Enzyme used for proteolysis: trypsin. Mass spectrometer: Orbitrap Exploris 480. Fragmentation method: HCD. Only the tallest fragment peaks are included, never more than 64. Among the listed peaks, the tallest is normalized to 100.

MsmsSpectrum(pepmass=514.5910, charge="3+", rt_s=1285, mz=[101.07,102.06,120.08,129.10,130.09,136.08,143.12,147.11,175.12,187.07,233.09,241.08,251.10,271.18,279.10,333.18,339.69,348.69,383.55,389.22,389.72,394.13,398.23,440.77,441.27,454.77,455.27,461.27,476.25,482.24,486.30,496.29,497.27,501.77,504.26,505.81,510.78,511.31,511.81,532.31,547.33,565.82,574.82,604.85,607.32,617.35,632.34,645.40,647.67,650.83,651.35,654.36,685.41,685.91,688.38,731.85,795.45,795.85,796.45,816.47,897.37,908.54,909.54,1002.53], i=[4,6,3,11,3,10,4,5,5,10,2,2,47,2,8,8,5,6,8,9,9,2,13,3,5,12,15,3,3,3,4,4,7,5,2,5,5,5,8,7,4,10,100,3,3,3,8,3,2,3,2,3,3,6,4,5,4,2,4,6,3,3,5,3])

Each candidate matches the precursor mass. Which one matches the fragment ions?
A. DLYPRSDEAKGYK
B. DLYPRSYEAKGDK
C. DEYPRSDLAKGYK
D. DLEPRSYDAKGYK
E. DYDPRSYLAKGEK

Candidate E, DYDPRSYLAKGEK.

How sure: very high, 99%
Assignments:
- y1, 147.11
- y3, 333.18
- y4, 461.27
- y5, 532.31
- y6, 645.40
- y10++, 574.82
- y10+++, 383.55
- y11++, 632.34
- b2, 279.10
- b3, 394.13
- b7, 897.37
- y1-H2O, 129.10
- y1-NH3, 130.09
- y10-H2O++, 565.82
- a2, 251.10
- internal GE, 187.07
- internal PRSY, 504.26
- internal PRSYLA, 688.38
- imm(E), 102.06
- imm(Y), 136.08